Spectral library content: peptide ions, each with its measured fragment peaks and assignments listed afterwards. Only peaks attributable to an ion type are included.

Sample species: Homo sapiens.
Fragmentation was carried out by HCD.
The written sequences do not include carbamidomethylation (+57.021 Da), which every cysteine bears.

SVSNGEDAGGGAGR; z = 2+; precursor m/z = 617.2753
159.11 100 <a2>
175.12 14 <y1>
187.11 55 <b2>
202.08 19 <internal-SN>
232.14 6 <y2>
244.09 4 <internal-DAG>
274.14 14 <b3>
417.22 19 <y5>
474.24 48 <y6>
515.22 6 <y12-H2O 2+>
524.23 24 <y12 2+>
545.28 27 <y7>
660.30 61 <y8>
789.35 7 <y9>
846.37 23 <y10>
960.41 16 <y11>
1030.42 16 <y12-NH3>
1047.44 83 <y12>
Certainty: near certain

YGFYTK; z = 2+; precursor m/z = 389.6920
120.08 12 <imm F>
129.10 7 <y1-H2O>
130.09 5 <y1-NH3>
136.08 100 <imm Y>
147.11 9 <y1>
177.10 4 <internal-GF-CO>
193.10 4 <a2>
205.10 3 <internal-GF>
221.09 6 <b2>
230.15 5 <y2-H2O>
237.12 3 <internal-YT-CO>
248.16 22 <y2>
265.12 4 <internal-YT>
283.14 3 <internal-FY-CO>
311.14 2 <internal-FY>
368.16 6 <b3>
393.21 3 <y3-H2O>
411.22 13 <y3>
469.21 3 <internal-GFYT>
558.29 7 <y4>
597.30 2 <y5-H2O>
615.31 32 <y5>
Certainty: near certain

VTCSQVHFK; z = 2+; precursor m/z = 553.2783
101.07 6 <imm Q>
110.07 13 <imm H>
129.10 43 <y1-H2O>
133.04 35 <imm C(cam)>
147.11 30 <y1>
173.13 62 <a2>
201.12 44 <b2>
262.09 10 <internal-TC>
294.18 26 <y2>
343.14 11 <b3-H2O>
431.24 55 <y3>
452.23 6 <internal-SQVH>
453.22 30 <y7 2+>
503.74 40 <y8 2+>
530.31 30 <y4>
745.40 88 <y6>
905.43 100 <y7>
1006.47 43 <y8>
Certainty: near certain

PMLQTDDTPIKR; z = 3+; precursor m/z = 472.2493
175.12 23 <y1>
189.09 5 <internal-TD-CO>
201.10 50 <a2>
217.08 6 <internal-TD>
217.14 14 <internal-ML-CO>
229.10 40 <b2>
231.06 3 <internal-DD>
242.15 20 <internal-LQ>
245.13 4 <internal-ML>
257.18 44 <y4 2+>
286.19 5 <y2-NH3>
298.70 4 <y5-H2O 2+>
303.21 15 <y2>
307.70 31 <y5 2+>
332.11 6 <internal-TDD>
342.18 12 <b3>
356.21 5 <y6-H2O 2+>
365.22 7 <y6 2+>
373.19 4 <internal-MLQ>
416.30 20 <y3>
422.73 3 <y7 2+>
460.16 4 <internal-QTDD>
464.25 5 <y8-H2O 2+>
466.24 5 <parent-H2O 3+>
470.24 15 <b4>
496.32 4 <y4-NH3>
513.35 100 <y4>
528.28 18 <y9-H2O 2+>
528.77 32 <y9-NH3 2+>
537.28 9 <y9 2+>
553.28 4 <b5-H2O>
584.82 9 <y10-H2O 2+>
593.82 23 <y10 2+>
614.40 29 <y5>
650.34 4 <y11-H2O 2+>
650.83 3 <y11-NH3 2+>
659.34 15 <y11 2+>
686.31 8 <b6>
729.42 20 <y6>
783.32 3 <b7-H2O>
801.34 19 <b7>
844.45 17 <y7>
927.48 7 <y8-H2O>
945.50 50 <y8>
1056.53 7 <y9-NH3>
1073.56 9 <y9>
Certainty: near certain

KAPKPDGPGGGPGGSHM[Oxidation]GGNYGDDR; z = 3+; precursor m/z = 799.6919
175.12 34 <y1>
182.13 3 <b2-H2O>
290.15 93 <y2>
297.19 15 <b3>
425.29 14 <b4>
438.23 6 <internal-PKPD>
462.19 4 <y4>
569.22 5 <y10 2+>
625.26 3 <y5>
637.37 18 <b6>
699.35 8 <b16 2+>
718.28 11 <y14 2+>
733.32 37 <y23 3+>
756.99 12 <y24 3+>
778.36 50 <parent-CH4SO 3+>
778.69 100 <parent-CH4SO 3+ isotope>
794.02 10 <parent-NH3 3+>
794.35 18 <parent-NH3 3+ isotope>
853.34 39 <y8>
880.85 32 <y19 2+>
936.38 23 <y9-CH4SO>
954.89 46 <y21-CH4SO 2+>
977.89 11 <y21-H2O 2+>
986.90 59 <y21 2+>
1000.38 16 <y9>
1054.47 10 <b23 2+>
1054.96 15 <b23 2+ isotope>
1103.47 4 <b24-NH3 2+>
1260.64 4 <b15>
1261.65 4 <b15 isotope>
Certainty: near certain